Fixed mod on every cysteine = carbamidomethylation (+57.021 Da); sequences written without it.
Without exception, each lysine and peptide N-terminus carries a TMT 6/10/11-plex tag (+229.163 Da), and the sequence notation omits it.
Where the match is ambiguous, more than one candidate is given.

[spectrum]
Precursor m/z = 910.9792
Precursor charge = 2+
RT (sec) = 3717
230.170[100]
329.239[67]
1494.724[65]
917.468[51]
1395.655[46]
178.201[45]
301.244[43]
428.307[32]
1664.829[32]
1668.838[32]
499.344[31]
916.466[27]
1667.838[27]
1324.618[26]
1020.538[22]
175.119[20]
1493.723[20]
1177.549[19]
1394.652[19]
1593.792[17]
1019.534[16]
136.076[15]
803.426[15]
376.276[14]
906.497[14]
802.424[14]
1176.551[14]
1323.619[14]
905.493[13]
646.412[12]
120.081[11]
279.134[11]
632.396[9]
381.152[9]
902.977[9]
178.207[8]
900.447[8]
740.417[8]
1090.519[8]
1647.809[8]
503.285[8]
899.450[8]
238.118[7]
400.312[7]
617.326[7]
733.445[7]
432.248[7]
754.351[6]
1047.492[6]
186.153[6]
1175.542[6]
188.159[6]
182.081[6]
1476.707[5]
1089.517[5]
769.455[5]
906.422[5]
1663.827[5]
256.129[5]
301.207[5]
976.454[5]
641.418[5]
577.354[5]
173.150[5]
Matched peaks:
120.08 → imm. F
175.12 → y1
230.17 → whole tag
238.12 → int(PAS-H2O)
256.13 → int(PAS)
301.24 → a1
329.24 → b1
400.31 → a2
428.31 → b2
499.34 → b3
646.41 → b4
733.45 → b5
802.42 → y8
905.49 → b7
906.50 → b7 M+1
916.47 → y9
1019.53 → b8
1175.54 → y12
Proposed peptides:
1. VVAFSGDNPASLAGMR - 99%
Modified residues: only the fixed ones
Formula: C76[13C]4H130N21[15N]O24S
Calculated monoisotopic mass: 1819.9454 Da
Matched intensity: 39%
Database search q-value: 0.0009
Protein: Xylulose kinase (Xylb, Q3TNA1)
Observed mass: 1819.944 Da
Order not shown by the fragments: G6-D7, P9-M15

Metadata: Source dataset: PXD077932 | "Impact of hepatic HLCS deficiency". Sample organism: Mus musculus. The sample: run type: fraction series; material: liver; genotype: Hlcs floxed; time: 24 h fasted; tmt mix: eGFP-injected control and iCre-injected Hlcs liver knockout; fraction: 7. Digestion protease: trypsin. MS2 spectra: HCD, acquired on Orbitrap Fusion Lumos.